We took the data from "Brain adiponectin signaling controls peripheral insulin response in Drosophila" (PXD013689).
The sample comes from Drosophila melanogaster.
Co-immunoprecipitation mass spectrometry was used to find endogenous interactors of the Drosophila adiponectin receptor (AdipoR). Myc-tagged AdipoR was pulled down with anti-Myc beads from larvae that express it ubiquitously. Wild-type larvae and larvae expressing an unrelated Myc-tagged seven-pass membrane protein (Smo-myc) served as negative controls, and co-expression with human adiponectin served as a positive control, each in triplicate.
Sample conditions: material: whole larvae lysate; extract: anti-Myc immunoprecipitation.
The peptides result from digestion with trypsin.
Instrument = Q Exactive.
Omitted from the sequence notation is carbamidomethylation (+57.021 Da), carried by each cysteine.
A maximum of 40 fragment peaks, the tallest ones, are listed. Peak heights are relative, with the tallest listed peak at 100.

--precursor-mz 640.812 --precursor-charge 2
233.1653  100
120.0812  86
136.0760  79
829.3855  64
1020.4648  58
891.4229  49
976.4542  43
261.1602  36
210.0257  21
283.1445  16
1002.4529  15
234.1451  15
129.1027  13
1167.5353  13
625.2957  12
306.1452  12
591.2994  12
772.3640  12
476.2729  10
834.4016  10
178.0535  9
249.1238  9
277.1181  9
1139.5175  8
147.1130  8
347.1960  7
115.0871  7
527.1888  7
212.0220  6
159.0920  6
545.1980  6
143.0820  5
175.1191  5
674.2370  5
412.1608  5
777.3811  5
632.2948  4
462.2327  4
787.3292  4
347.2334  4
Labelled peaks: 120.0812 is F immonium, 129.1027 is y1-H2O, 147.1130 is y1, 159.0920 is W immonium, 233.1653 is a2, 234.1451 is y2, 249.1238 is int FE-CO, 261.1602 is b2, 277.1181 is int FE, 347.2334 is y3, 476.2729 is y4, 591.2994 is y5, 632.2948 is parent-NH3++, 777.3811 is y6, 834.4016 is y7, 891.4229 is y8, 1002.4529 is y9-H2O, 1020.4648 is y9, 1167.5353 is y10
Rank 1: LFEGGWDEISK
Match probability: 0.99
Chemical formula: C59H85N13O19
Calculated monoisotopic mass: 1279.6085 Da
Explained intensity: 58%
Cleavages seen: 10 of 10
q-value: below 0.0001
Measured neutral mass: 1279.609 Da
Residues the ladder does not order: none
Likely also present: AAYFGFYDTAR (2+), giving 143.0820 is b2, 175.1191 is y1, 306.1452 is b3, 462.2327 is y4, 625.2957 is y5, 772.3640 is y6, 829.3855 is y7, 976.4542 is y8, 1139.5175 is y9